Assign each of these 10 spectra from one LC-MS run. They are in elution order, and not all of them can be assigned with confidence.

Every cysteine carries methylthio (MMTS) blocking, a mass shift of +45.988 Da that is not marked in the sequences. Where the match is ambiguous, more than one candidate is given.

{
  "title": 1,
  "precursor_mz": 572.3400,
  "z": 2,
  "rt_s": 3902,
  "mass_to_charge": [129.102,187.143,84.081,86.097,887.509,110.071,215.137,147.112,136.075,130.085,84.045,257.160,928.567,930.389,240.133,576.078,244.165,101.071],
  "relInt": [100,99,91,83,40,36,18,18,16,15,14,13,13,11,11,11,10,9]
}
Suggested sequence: KQISLEGLQK
Estimated confidence: low, 60%
Interpreted peaks: 84.045 is imm(E-18), 84.081 is imm(K-17), 86.097 is imm(L/I), 101.071 is imm(Q), 129.102 is y1-18, 130.085 is y1-17, 147.112 is y1, 240.133 is b2-17, 257.160 is b2, 887.509 is y8

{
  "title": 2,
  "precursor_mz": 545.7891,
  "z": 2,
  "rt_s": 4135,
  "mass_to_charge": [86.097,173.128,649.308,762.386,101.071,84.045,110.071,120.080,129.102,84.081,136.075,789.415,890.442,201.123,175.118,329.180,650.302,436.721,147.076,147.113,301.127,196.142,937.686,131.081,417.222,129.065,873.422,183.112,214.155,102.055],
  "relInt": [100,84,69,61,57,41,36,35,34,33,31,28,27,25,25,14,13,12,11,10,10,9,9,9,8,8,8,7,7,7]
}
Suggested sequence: SLQITMNQR
Estimated confidence: very high, 99%
Interpreted peaks: 84.045 is imm(Q-17), 86.097 is imm(L/I), 101.071 is imm(Q), 173.128 is a2, 175.118 is y1, 183.112 is b2-18, 201.123 is b2, 329.180 is b3, 417.222 is y3, 436.721 is y7-18^2+, 649.308 is y5, 762.386 is y6, 873.422 is y7-17, 890.442 is y7

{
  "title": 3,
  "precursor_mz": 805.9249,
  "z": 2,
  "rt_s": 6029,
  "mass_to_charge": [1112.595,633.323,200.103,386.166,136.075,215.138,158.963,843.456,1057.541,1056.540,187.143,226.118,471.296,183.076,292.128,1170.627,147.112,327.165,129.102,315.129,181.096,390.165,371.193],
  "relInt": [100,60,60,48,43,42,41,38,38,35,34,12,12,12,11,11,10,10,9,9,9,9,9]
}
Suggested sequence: AQADIPATPIPYEPK
Estimated confidence: high, 90%
Interpreted peaks: 129.102 is y1-18, 136.075 is imm(Y), 147.112 is y1, 183.076 is b2-17, 200.103 is b2, 315.129 is internal QAD, 386.166 is b4, 390.165 is internal PYE, 633.323 is y5, 843.456 is y7, 1112.595 is y10

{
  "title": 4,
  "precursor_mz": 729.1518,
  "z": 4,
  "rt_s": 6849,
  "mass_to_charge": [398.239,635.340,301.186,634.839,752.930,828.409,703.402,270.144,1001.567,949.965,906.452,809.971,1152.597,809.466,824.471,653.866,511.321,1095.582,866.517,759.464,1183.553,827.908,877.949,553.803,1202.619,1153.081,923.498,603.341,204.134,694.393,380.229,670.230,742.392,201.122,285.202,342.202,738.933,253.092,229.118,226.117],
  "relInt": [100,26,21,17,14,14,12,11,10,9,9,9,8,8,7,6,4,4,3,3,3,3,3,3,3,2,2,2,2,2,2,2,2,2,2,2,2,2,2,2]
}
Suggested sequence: RKPGTVGQPQGVTVVILDDNDNVLPPGK
Estimated confidence: very high, 99%
Interpreted peaks: 201.122 is internal TV, 204.134 is y2, 226.117 is internal QP, 229.118 is internal LD, 285.202 is b2, 301.186 is y3, 342.202 is internal ILD, 380.229 is y4-18, 398.239 is y4, 511.321 is y5, 553.803 is b11^2+, 603.341 is b12^2+, 653.866 is b13^2+, 694.393 is b14-18^2+, 703.402 is b14^2+, 752.930 is b15^2+, 809.466 is b16^2+, 809.971 is b16^2+ 13C, 824.471 is b8, 1095.582 is b21^2+, 1152.597 is b22^2+, 1183.553 is y11

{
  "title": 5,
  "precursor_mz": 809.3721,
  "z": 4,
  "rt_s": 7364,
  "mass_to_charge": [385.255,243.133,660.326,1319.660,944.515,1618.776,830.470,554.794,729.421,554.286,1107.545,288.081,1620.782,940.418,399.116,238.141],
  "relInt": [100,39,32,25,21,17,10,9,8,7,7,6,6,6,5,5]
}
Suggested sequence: LEDDGETTGFFFKEPSDPDYNTTKDPLR
Estimated confidence: high, 90%
Interpreted peaks: 243.133 is b2, 288.081 is internal DDG, 385.255 is y3, 554.286 is y9^2+, 660.326 is y11^2+, 729.421 is y6, 830.470 is y7, 944.515 is y8, 1319.660 is y11, 1618.776 is y14

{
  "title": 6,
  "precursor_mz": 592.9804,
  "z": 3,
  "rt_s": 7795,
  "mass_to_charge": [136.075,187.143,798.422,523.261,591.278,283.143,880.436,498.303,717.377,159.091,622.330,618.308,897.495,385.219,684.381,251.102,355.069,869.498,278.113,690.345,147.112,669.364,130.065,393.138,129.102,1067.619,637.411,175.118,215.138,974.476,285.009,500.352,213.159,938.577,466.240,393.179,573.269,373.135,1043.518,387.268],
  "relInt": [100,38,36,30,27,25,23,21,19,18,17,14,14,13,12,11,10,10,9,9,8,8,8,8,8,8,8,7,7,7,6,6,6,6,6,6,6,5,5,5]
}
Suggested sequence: RIDLWNVYVDQEVK
Estimated confidence: very high, 99%
Interpreted peaks: 129.102 is y1-18, 136.075 is imm(Y), 147.112 is y1, 159.091 is imm(W), 373.135 is internal DQE, 385.219 is b3, 498.303 is b4, 618.308 is y5, 684.381 is b5, 717.377 is y6, 798.422 is b6, 869.498 is a7, 880.436 is y7, 897.495 is b7

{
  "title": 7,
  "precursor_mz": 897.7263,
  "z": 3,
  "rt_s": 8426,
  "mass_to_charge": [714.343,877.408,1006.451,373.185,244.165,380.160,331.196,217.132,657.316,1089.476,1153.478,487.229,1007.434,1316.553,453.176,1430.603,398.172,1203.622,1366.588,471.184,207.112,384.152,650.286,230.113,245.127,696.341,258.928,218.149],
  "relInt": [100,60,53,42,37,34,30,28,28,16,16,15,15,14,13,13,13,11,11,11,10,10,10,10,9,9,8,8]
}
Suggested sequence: FSYYGLSAPFQNYM[+15.9949]EYGPNDSPK
Estimated confidence: high, 90%
Interpreted peaks: 207.112 is a2, 217.132 is internal PF-28, 244.165 is y2, 245.127 is internal PF, 331.196 is y3, 380.160 is b3-18, 384.152 is internal GPND, 398.172 is b3, 487.229 is internal PFQN, 657.316 is y6, 696.341 is y7-18, 714.343 is y7, 877.408 is y8, 1006.451 is y9, 1153.478 is y10, 1316.553 is y11, 1366.588 is y12-64, 1430.603 is y12

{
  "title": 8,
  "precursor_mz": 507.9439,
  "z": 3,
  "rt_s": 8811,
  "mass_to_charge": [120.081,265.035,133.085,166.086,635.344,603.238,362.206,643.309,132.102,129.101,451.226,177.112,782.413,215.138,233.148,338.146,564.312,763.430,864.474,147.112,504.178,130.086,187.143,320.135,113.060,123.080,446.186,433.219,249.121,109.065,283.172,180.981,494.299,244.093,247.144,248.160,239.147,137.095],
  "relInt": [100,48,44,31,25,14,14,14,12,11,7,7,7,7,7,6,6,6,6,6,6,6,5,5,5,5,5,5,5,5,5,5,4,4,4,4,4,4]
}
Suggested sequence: STQEVITFENLLK
Estimated confidence: high, 90%
Interpreted peaks: 120.081 is imm(F), 129.101 is y1-18, 130.086 is y1-17, 147.112 is y1, 187.143 is y3^2+, 362.206 is internal ITF, 446.186 is b4, 763.430 is y6, 864.474 is y7

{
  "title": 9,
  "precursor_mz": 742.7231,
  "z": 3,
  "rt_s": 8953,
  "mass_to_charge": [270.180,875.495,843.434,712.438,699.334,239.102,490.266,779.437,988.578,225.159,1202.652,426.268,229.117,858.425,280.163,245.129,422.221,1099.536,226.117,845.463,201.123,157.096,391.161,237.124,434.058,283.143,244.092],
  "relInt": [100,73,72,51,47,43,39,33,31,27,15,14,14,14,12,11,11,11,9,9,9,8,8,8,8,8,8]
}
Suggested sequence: RIDTLLYLMTYPQQPM[+15.9949]VK
Estimated confidence: high, 90%
Interpreted peaks: 201.123 is internal ID-28, 226.117 is internal PQ, 229.117 is internal ID, 237.124 is y4-17^2+, 245.129 is internal LM, 422.221 is y7^2+, 426.268 is y4-64, 490.266 is y4, 712.438 is b6, 779.437 is y7-64, 843.434 is y7, 875.495 is b7, 988.578 is b8, 1202.652 is b10-18

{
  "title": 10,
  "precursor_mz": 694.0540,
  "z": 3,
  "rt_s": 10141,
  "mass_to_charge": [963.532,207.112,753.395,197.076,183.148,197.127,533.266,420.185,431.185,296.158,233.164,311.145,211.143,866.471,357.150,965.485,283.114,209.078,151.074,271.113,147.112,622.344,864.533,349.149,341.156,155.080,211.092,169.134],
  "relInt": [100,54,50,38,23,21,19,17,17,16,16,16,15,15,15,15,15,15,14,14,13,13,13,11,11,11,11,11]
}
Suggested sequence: SFNAILGTLTVPIMFNTLK
Estimated confidence: high, 90%
Interpreted peaks: 147.112 is y1, 169.134 is internal VP-28, 183.148 is internal PI-28, 197.127 is internal VP, 207.112 is a2, 211.143 is internal PI, 349.149 is b3, 420.185 is b4, 533.266 is b5, 622.344 is y5, 753.395 is y6, 866.471 is y7, 963.532 is y8

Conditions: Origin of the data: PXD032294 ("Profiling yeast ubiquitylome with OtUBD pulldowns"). Sample from Saccharomyces cerevisiae. The study tests an affinity resin built from a high-affinity ubiquitin-binding domain (OtUBD) for enriching ubiquitylated proteins from budding yeast lysates. One experiment compares OtUBD resin with a control resin under native and denaturing lysis. A second compares OtUBD-enriched ubiquitylomes of wild-type yeast with E3 ligase deletion strains (bre1Δ, pib1Δ) by label-free quantitation. The sample: material: whole cell lysate, affinity pulldown eluate; medium: YPD; time: mid-exponential phase. Protein cleavage by trypsin. Recorded on Q Exactive.